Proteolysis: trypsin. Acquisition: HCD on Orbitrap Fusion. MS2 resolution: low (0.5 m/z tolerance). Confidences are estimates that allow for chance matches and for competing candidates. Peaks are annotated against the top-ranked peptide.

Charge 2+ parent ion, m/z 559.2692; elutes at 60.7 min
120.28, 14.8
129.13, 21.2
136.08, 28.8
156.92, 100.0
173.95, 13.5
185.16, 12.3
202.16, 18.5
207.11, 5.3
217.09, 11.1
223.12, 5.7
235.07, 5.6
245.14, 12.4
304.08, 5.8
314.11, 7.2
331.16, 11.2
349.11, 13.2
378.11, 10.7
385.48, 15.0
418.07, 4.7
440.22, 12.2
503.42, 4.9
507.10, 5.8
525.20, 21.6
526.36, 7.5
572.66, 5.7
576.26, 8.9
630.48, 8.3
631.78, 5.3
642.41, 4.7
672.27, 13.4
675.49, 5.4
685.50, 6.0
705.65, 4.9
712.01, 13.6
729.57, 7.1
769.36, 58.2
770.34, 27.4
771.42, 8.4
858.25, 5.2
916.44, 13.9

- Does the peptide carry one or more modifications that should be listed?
  No, none.

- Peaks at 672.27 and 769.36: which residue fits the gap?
  The two peaks differ by 97.09; this matches proline (P), residue mass 97.05.

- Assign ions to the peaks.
  y7: 769.36
y7 isotope: 770.34
y5: 525.20
y1-H2O: 129.13
b2: 202.16
y7(2+): 385.48
y8: 916.44
a2: 173.95
y6: 672.27
b3: 349.11
b2-NH3: 185.16
b3-H2O: 331.16
y2-NH3: 217.09
y4: 378.11
b5-NH3: 576.26
y5 isotope: 526.36
y3-NH3: 304.08
y5-H2O: 507.10
a4: 418.07

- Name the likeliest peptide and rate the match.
  1) NSFPFFGSSK - very strong